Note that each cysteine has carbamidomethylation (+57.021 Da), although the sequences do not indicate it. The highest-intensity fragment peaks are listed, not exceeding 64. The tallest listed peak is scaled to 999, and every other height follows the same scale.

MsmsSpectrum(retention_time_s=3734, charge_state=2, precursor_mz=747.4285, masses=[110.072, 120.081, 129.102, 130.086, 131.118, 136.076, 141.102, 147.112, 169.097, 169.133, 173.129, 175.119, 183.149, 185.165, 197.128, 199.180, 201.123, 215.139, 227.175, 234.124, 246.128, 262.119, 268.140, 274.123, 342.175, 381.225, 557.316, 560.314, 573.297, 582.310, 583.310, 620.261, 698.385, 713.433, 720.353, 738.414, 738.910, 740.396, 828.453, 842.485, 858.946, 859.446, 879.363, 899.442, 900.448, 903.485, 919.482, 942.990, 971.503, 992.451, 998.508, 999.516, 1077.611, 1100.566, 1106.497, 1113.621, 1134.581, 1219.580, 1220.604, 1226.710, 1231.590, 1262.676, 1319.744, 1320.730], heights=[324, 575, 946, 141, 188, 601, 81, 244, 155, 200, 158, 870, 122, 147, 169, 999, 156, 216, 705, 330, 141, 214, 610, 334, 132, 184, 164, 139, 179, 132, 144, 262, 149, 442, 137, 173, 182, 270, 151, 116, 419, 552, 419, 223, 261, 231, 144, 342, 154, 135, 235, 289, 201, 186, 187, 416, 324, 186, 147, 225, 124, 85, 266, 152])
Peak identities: 175.12 = y1 | 268.14 = b2 | 381.23 = b3 | 557.32 = y10++ | 698.39 = y6-NH3 | 738.41 = precursor-H2O++ | 738.91 = precursor-NH3++ | 903.49 = y8 | 1077.61 = b10 | 1113.62 = y10 | 1226.71 = y11 | 1319.74 = b12
Proposed peptides: {"(pyro)-QRIPITSNAIIER": "90%"}
Modifications: cyclisation to pyroglutamate on the N-terminus; Elemental formula: C65H112N20O20; Precursor mass error: +4.2 ppm; Intensity explained: 21%; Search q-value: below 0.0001; Measured neutral mass: 1492.842 Da; Order not fixed by the main ion series: Q1-R2, P4-I5, T6-I10, I11-E12

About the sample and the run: The sample material stems from Nasonia vitripennis. Proteolytic enzyme: trypsin. The mass spectrometer was Q Exactive HF.